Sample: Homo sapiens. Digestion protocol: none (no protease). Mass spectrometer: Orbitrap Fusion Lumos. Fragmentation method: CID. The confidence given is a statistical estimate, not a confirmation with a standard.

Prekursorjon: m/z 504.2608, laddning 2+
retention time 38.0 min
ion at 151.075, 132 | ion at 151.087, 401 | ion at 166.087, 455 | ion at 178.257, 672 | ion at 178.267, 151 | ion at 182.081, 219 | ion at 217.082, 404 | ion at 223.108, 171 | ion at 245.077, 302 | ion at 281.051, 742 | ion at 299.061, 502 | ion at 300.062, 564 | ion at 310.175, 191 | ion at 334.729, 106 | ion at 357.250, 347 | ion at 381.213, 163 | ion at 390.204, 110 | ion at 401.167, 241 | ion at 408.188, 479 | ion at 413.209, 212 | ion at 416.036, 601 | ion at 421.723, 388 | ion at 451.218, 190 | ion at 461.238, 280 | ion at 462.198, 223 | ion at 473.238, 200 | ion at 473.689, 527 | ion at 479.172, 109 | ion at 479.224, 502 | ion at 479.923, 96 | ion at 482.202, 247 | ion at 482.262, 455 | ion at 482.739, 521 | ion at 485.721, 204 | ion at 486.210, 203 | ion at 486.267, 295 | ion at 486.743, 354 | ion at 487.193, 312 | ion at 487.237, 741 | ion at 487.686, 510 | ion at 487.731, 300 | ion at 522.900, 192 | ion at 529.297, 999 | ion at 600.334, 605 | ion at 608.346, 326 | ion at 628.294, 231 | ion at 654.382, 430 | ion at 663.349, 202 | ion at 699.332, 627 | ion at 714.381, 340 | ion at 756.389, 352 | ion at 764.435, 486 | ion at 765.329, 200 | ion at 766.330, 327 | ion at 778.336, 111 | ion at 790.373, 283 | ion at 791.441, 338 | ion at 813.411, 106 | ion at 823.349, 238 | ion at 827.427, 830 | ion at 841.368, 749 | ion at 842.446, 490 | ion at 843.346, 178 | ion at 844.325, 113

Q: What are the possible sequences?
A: SEKALANQF
Confidence in the match: very high, 99%

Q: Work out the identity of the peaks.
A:
| m/z | ion |
|---|---|
| 166.087 | y1 |
| 217.082 | b2 |
| 408.188 | y3 |
| 413.209 | b8-NH3²⁺ |
| 421.723 | b8²⁺ |
| 462.198 | y4-NH3 |
| 479.224 | y4 |
| 529.297 | b5 |
| 600.334 | b6 |
| 663.349 | y6 |
| 714.381 | b7 |
| 791.441 | y7 |

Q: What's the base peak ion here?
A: m/z 529.297 is assigned as b5, that is, the first 5 residues (SEKAL), charge 1+.